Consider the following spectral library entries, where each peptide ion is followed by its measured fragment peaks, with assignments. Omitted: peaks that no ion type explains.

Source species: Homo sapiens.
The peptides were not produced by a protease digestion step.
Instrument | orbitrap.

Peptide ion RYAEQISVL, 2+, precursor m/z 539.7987
84.045	94	immonium E-H2O
86.097	775	immonium L/I
101.072	63	immonium Q
132.102	250	y1
136.076	141	immonium Y
231.171	132	y2
424.717	57	b7++
520.252	160	b4
648.311	661	b5
733.405	107	a6
761.394	167	b6
830.417	999	b7-H2O
848.427	381	b7
919.502	121	a8
947.497	120	b8
Posterior probability: 99%

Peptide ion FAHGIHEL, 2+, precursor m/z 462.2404
84.045	78	immonium E-H2O
86.097	454	immonium L/I
102.055	216	immonium E
110.071	369	immonium H
120.081	448	immonium F
132.102	176	y1
191.117	226	a2
209.103	51	int. AH
219.112	72	b2
243.133	318	y2-H2O
267.108	59	int. HE
308.171	135	int. HGI
338.162	44	b3-H2O
356.171	113	b3
398.202	188	y3
413.191	50	b4
437.212	92	int. GIHE
445.229	261	int. HGIH
526.275	107	b5
568.307	202	y5
635.337	355	a6
663.334	507	b6
687.355	129	y6-H2O
705.366	999	y6
764.381	114	a7
776.403	222	y7
792.376	346	b7
Posterior probability: 99%

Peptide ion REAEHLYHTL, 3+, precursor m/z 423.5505
102.055	92	immonium E
110.072	999	immonium H
132.102	285	y1
136.076	194	immonium Y
215.139	70	y2-H2O
233.150	171	y2
357.188	95	b3
414.213	92	int. HLY
458.235	83	a4
486.230	505	b4
515.261	151	y4-H2O
595.298	207	a5
623.289	650	b5
628.346	133	y5-H2O
646.355	60	y5
708.376	73	a6
736.373	471	b6
871.440	110	a7
899.436	770	b7
1008.499	701	a8
1036.494	542	b8
1119.532	274	b9-H2O
1137.539	474	b9
1268.630	346	prec
Posterior probability: 99%

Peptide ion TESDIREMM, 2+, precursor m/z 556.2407
84.045	46	immonium E-H2O
86.097	433	immonium L/I
102.055	93	immonium E
104.053	172	immonium M
150.059	74	y1
203.103	634	a2
213.087	36	b2-H2O
231.098	362	b2
566.243	97	y4
679.326	646	y5
794.354	139	y6
831.386	71	b7
881.385	999	y7
962.418	43	b8
Posterior probability: 99%

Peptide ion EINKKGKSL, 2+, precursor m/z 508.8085
84.081	999	immonium K-NH3
86.097	413	immonium L/I
87.056	95	immonium N
102.056	113	a1
132.102	116	y1
215.139	668	a2
219.134	381	y2
243.134	133	b2
387.746	268	y7++
404.251	113	y4
532.346	266	y5
595.356	127	b5-H2O
660.440	136	y6
774.485	503	y7
780.476	755	b7-H2O
798.482	376	b7
867.506	304	b8-H2O
885.517	715	b8
887.571	270	y8
Posterior probability: 99%